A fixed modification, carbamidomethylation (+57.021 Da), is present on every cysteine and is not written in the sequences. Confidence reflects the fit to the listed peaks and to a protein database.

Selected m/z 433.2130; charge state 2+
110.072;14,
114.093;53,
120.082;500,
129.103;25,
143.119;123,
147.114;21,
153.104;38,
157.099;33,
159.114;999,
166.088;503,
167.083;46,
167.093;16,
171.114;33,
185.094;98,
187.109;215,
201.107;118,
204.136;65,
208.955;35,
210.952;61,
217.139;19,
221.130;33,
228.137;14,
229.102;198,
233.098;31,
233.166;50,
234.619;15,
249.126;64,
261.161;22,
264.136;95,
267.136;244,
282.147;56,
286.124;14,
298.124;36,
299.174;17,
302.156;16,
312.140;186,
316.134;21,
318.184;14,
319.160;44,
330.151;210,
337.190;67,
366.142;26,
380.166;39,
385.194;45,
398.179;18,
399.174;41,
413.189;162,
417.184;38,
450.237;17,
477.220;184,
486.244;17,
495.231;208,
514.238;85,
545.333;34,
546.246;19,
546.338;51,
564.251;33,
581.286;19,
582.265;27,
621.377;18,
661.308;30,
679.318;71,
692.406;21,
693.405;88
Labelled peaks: 166.088 y1 +F | 267.136 y2 +T | 398.179 y3 +M | 495.231 y4 +P | 582.265 y5 +S | 679.318 y6 +P | 187.109 b2 +SV | 249.126 y2-H2O | 380.166 y3-H2O | 477.220 y4-H2O | 564.251 y5-H2O | 661.308 y6-H2O | 450.237 b5-H2O | 159.114 a2 | 157.099 int(PS-CO) | 167.083 int(PS-H2O) | 185.094 int(PS) | 201.107 int(PM-CO) | 229.102 int(PM) | 233.098 int(MT) | 264.136 int(PSP-H2O) | 282.147 int(PSP) | 298.124 int(SPM-H2O) | 312.140 int(PMT-H2O) | 316.134 int(SPM) | 330.151 int(PMT) | 413.189 int(PSPM) | 417.184 int(SPMT) | 514.238 int(PSPMT) | 120.082 imm(F) | 167.093 y1 13C
Candidate sequences: {"SVPSPMTF": "high"}
PTMs: none | Molecular formula: C39H60N8O12S | Calculated monoisotopic mass: 864.4051 Da | Precursor error: +7.3 ppm | Matched intensity: 80% | Bond coverage: 6 of 7 | Protein match: Cadherin-related family member 5 (CDHR5, Q9HBB8)

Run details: Sample origin: Homo sapiens. Precursor fragmentation: HCD.